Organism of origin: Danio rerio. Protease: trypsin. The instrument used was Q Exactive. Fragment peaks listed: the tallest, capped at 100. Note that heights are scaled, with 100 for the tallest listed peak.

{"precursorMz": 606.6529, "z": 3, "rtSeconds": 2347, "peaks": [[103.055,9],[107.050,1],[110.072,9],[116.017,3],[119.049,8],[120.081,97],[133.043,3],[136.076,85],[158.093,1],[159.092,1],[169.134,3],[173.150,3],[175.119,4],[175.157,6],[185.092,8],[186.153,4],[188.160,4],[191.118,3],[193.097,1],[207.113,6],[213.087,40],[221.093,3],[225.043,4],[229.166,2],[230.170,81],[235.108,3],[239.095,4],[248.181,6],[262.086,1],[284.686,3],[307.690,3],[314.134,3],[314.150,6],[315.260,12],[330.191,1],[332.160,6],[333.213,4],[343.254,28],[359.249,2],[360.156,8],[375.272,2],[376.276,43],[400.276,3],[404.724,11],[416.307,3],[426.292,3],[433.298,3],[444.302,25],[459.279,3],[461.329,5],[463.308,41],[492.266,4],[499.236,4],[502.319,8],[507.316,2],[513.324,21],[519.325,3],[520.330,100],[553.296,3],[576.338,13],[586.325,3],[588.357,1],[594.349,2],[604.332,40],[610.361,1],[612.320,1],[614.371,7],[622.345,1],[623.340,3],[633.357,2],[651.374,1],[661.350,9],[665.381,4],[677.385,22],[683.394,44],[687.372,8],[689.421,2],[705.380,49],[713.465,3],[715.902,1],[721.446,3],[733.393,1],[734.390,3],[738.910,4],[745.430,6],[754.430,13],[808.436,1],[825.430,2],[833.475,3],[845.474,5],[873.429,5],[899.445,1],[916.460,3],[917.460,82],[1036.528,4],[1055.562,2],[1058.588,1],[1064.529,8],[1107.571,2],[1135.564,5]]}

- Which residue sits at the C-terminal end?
  Residue: lysine (K).

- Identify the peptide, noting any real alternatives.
  [+229.1629]-LTC[+57.0215]TPDFAYGSK[+229.1629] (confident)

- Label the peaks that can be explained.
  y(3) (520.33); immonium F (120.08); immonium Y (136.08); b(6) (917.46); cleaved tag (230.17); b(4) (705.38); y(4) (683.39); y(1) (376.28); y(2) (463.31); int. PD (213.09); b(3) (604.33); b(1) (343.25); b(2) (444.30); a(4) (677.39); a(3) (576.34); y(5) (754.43); a(1) (315.26); int. PDF (360.16); b(7) (1064.53); b(4)-H2O (687.37); y(3)-H2O (502.32); int. PD-CO (185.09); int. AY-CO (207.11); b(8) (1135.56); y(4)-H2O (665.38); a(7) (1036.53); b(2)-H2O (426.29); b(3)-H2O (586.33); immonium C(cam) (133.04); int. AY (235.11); a(2) (416.31); int. YG (221.09); int. TPD (314.13); y(1)-NH3 (359.25); a(8) (1107.57); int. YG-CO (193.10); b(6)-H2O (899.45); int. TC[+57.0215] (262.09)